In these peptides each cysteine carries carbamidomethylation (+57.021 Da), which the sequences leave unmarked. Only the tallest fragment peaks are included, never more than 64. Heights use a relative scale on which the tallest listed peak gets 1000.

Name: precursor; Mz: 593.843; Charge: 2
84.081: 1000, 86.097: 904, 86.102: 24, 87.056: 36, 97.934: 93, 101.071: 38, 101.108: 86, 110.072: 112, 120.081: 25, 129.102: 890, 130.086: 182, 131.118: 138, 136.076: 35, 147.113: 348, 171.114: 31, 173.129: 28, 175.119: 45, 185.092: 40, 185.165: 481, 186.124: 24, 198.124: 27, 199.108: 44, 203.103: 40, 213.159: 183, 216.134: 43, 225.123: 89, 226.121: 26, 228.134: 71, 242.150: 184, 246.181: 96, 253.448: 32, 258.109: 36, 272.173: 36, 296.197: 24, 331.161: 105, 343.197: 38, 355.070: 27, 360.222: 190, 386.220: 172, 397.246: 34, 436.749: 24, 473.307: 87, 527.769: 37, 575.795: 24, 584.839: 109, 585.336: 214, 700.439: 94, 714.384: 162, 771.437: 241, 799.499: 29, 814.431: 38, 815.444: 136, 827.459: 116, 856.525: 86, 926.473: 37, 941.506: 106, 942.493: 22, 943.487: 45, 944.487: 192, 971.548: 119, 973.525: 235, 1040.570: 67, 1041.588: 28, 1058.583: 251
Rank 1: KSDGVNIINVK
Conf.: high
Next best: none close
Mods: none
Molecular formula: C51H91N15O17
Explained intensity: 64%
Bond coverage: 9 of 10
Protein: Small ribosomal subunit protein uS2 (v1g198553, A7RKS5)
Location: 42-52
Species: Nematostella vectensis
Order taken from the database: N6-I7
Fragment assignments:
84.081: 1000 imm. K-NH3, 86.097: 904 imm. L/I, 86.102: 24 unknown, 87.056: 36 imm. N, 97.934: 93 unknown, 101.071: 38 unknown, 101.108: 86 a1, 110.072: 112 unknown, 120.081: 25 unknown, 129.102: 890 y1-H2O, 130.086: 182 y1-NH3, 131.118: 138 unknown, 136.076: 35 unknown, 147.113: 348 y1, 171.114: 31 unknown, 173.129: 28 unknown, 175.119: 45 unknown, 185.092: 40 unknown, 185.165: 481 unknown, 186.124: 24 unknown, 198.124: 27 b2-H2O, 199.108: 44 b2-NH3, 203.103: 40 unknown, 213.159: 183 unknown, 216.134: 43 b2, 225.123: 89 unknown, 226.121: 26 unknown, 228.134: 71 internal NI, 242.150: 184 unknown, 246.181: 96 y2, 253.448: 32 unknown, 258.109: 36 unknown, 272.173: 36 unknown, 296.197: 24 unknown, 331.161: 105 b3, 343.197: 38 y3-NH3, 355.070: 27 unknown, 360.222: 190 y3, 386.220: 172 unknown, 397.246: 34 unknown, 436.749: 24 unknown, 473.307: 87 y4, 527.769: 37 unknown, 575.795: 24 unknown, 584.839: 109 precursor-H2O++, 585.336: 214 precursor-NH3++, 700.439: 94 y6, 714.384: 162 b7, 771.437: 241 unknown, 799.499: 29 y7, 814.431: 38 unknown, 815.444: 136 unknown, 827.459: 116 b8, 856.525: 86 y8, 926.473: 37 unknown, 941.506: 106 b9, 942.493: 22 unknown, 943.487: 45 unknown, 944.487: 192 unknown, 971.548: 119 y9, 973.525: 235 unknown, 1040.570: 67 b10, 1041.588: 28 unknown, 1058.583: 251 y10

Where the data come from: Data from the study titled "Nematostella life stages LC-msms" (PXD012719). The sample was obtained from Nematostella vectensis. The sample was digested using trypsin. Fragmentation by HCD; spectra measured on Q Exactive.